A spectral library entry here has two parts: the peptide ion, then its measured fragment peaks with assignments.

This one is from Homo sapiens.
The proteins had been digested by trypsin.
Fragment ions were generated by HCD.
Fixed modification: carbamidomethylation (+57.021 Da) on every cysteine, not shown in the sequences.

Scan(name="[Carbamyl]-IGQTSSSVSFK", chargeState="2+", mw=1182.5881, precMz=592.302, msms=[
    (101.071,10,"immonium Q"),
    (102.055,4),
    (120.081,9,"immonium F"),
    (129.066,4),
    (129.102,100,"a1"),
    (130.087,3,"y1-NH3"),
    (136.076,8),
    (147.076,7,"internal SS-CO"),
    (147.113,8,"y1"),
    (155.127,3),
    (157.097,41,"b1"),
    (169.061,3),
    (171.113,8),
    (173.056,3),
    (175.071,5,"internal SS"),
    (175.119,3),
    (185.127,4),
    (185.165,4),
    (186.087,8,"internal GQ"),
    (188.139,4),
    (213.160,4),
    (214.119,8,"b2"),
    (231.145,10),
    (242.150,3),
    (270.145,9),
    (287.135,6,"internal GQT"),
    (288.155,5),
    (294.181,5,"y2"),
    (299.171,10),
    (330.190,3),
    (342.177,4,"b3"),
    (351.248,7),
    (355.070,6),
    (381.213,16,"y3"),
    (443.225,4,"b4"),
    (467.736,3),
    (476.741,10,"y9-H2O++"),
    (480.283,3,"y4"),
    (485.746,3,"y9++"),
    (496.739,7),
    (505.251,6,"y10-H2O++"),
    (536.715,5),
    (551.780,3),
    (561.794,7),
    (562.288,4),
    (567.313,5,"y5"),
    (574.783,3),
    (584.235,3),
    (629.747,8),
    (654.346,12,"y6"),
    (686.259,3),
    (686.755,4),
    (695.268,18),
    (735.797,3),
    (736.290,5),
    (741.378,26,"y7"),
    (744.801,27),
    (801.343,9),
    (824.415,3,"y8-H2O"),
    (842.425,47,"y8"),
    (970.486,4,"y9"),
    (1009.496,8,"y10-H2O"),
    (1010.483,10,"y10-NH3"),
    (1027.506,57,"y10")
])
Conf.: high, 99%

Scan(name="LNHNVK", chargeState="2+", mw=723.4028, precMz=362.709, msms=[
    (110.072,27,"immonium H"),
    (129.103,100,"y1-H2O"),
    (130.087,54,"y1-NH3"),
    (131.118,7),
    (147.113,73,"y1"),
    (154.086,32),
    (183.113,38),
    (186.124,11),
    (197.129,16),
    (200.140,6,"a2"),
    (211.108,25,"b2-NH3"),
    (213.124,12),
    (226.083,10),
    (228.136,20,"b2"),
    (234.159,18),
    (235.082,14),
    (244.093,13),
    (246.182,13,"y2"),
    (249.146,26,"y4++"),
    (252.110,75,"internal NH"),
    (252.144,10),
    (262.141,39),
    (289.141,26),
    (297.654,25,"y5-NH3++"),
    (299.213,11),
    (306.167,61,"y5++"),
    (332.100,6),
    (333.168,12),
    (343.197,6,"y3-NH3"),
    (345.191,28),
    (348.166,14,"b3-NH3"),
    (349.127,11),
    (351.180,21,"internal HNV"),
    (353.703,11,"prec-H2O++"),
    (354.197,52,"prec-NH3++"),
    (356.242,11),
    (357.178,11),
    (360.225,48,"y3"),
    (365.193,16,"b3"),
    (366.153,17,"internal NHN"),
    (372.191,19),
    (373.171,40),
    (384.236,85),
    (390.198,24),
    (448.194,15),
    (462.207,29,"b4-NH3"),
    (465.224,22,"internal NHNV"),
    (467.311,24),
    (479.232,21,"b4"),
    (480.249,6),
    (484.336,10),
    (497.284,96,"y4"),
    (503.283,56),
    (507.806,15),
    (512.329,11),
    (540.328,70),
    (561.282,19,"b5-NH3"),
    (566.342,12),
    (577.281,13),
    (578.304,21,"b5"),
    (583.373,22),
    (594.301,45,"y5-NH3"),
    (611.328,98,"y5"),
    (613.324,10)
])
Conf.: high, 98%